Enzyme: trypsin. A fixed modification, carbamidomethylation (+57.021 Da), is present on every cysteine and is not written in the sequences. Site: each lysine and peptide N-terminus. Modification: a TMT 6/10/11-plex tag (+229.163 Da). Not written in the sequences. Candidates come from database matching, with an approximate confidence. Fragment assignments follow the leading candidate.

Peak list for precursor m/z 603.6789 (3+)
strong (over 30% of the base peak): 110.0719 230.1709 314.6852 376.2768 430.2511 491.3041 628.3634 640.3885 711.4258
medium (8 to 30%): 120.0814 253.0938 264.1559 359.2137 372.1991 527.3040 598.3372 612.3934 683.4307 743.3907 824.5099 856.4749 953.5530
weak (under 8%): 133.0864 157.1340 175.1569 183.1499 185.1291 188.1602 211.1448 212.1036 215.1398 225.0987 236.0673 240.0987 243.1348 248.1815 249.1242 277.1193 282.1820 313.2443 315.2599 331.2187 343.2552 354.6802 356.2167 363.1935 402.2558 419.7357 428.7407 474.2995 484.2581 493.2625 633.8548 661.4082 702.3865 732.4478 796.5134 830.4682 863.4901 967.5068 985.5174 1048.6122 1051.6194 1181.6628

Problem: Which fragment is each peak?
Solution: imm. H at 110.07, internal LA-28 at 157.13, internal PL-28 at 183.15, internal LA at 185.13, internal PL at 211.14, internal IE-28 at 215.14, internal DH-28 at 225.10, intact tag at 230.17, internal IE at 243.13, internal DH at 253.09, internal APL at 282.18, y3^2 at 314.69, a1 at 331.22, internal IEL at 356.22, b1 at 359.21, y4-18^2 at 363.19, y4^2 at 372.20, y1 at 376.28, a2 at 402.26, y5-18^2 at 419.74, y5^2 at 428.74, b2 at 430.25, y6-18^2 at 484.26, y2 at 491.30, y6^2 at 493.26, b3 at 527.30, a4 at 612.39, y3 at 628.36, b4 at 640.39, a5 at 683.43, b5 at 711.43, y4 at 743.39, a6 at 796.51, b6 at 824.51, y5 at 856.47, b7 at 953.55, y6-18 at 967.51, y6 at 985.52, b9 at 1181.66

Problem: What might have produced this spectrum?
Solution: EAPLAIELDHDK
Certainty: 0.99

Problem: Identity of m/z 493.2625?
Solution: m/z 493.2625 is y6^2: the last 6 residues (ELDHDK), charge 2+.

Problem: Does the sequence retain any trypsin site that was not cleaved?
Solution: It has none.

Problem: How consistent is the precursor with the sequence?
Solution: theoretical_mz=603.6768; error=+3.5 ppm.